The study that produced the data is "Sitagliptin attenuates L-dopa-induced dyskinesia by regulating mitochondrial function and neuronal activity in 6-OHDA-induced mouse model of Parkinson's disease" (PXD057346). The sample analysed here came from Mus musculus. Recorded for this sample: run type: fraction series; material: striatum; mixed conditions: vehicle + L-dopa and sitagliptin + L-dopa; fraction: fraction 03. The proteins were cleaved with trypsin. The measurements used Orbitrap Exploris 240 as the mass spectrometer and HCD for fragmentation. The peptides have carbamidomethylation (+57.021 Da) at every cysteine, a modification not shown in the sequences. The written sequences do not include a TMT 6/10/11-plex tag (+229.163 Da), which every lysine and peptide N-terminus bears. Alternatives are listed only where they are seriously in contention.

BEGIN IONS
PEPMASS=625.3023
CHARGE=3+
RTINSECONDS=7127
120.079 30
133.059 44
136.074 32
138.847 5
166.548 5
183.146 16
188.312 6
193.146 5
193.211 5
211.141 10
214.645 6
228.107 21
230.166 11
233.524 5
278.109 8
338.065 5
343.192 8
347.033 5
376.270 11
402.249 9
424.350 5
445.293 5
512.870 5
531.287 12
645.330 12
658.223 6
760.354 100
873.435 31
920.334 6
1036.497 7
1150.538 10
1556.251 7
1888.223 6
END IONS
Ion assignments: 133.059 is y1 +N; 343.192 is y3 +PL; 402.249 is b2 +AT; 531.287 is b3 +E; 645.330 is b4 +N; 760.354 is b5 +D; 873.435 is b6 +I; 1036.497 is b7 +Y; 1150.538 is b8 +N; 183.146 is int(PL-CO); 211.141 is int(PL); 278.109 is int(YN); 120.079 is immonium F; 136.074 is immonium Y; 230.166 is whole tag
Possible peptides: {"ATENDIYNFFSPLN": "99%"}
Calculated monoisotopic mass: 1872.9097 Da
Precursor neutral mass: 1872.885 Da
Residues whose order the peaks leave open: A1-T2, F9-S11, P12-L13